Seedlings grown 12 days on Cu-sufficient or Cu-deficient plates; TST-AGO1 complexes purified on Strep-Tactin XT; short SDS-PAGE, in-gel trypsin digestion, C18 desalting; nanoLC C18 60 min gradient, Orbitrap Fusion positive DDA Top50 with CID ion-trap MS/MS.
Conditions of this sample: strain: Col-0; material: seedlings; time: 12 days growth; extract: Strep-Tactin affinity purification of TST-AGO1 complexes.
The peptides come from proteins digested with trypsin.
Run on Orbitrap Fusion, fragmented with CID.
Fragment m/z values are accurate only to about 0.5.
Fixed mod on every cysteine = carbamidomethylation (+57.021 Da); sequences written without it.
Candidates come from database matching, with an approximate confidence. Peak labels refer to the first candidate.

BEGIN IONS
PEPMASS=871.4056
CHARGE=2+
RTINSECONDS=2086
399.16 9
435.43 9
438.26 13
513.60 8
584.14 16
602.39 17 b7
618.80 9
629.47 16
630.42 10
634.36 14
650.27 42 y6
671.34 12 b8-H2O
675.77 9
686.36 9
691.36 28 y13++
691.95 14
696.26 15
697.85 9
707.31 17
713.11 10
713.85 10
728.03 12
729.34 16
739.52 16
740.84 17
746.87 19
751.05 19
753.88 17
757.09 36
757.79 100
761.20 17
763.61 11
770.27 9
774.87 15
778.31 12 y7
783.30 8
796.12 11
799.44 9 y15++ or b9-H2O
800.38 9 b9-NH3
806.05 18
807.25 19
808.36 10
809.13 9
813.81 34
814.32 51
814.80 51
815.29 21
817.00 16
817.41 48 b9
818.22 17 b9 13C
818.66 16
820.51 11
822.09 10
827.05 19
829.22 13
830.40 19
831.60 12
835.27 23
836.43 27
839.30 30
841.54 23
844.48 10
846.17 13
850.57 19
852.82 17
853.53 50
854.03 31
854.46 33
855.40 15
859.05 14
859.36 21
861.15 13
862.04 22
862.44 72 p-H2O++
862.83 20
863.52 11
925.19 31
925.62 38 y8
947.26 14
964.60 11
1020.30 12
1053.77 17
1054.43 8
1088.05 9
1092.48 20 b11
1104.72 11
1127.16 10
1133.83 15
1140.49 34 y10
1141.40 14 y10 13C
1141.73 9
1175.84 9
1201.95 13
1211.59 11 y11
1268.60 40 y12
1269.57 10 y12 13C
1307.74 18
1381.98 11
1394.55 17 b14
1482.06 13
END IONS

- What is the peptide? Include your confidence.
  GSSELGASQFQTNSSNK (confidence 0.99)

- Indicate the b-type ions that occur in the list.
  b7, b9, b11 and b14.

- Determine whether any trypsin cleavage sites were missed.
  Zero.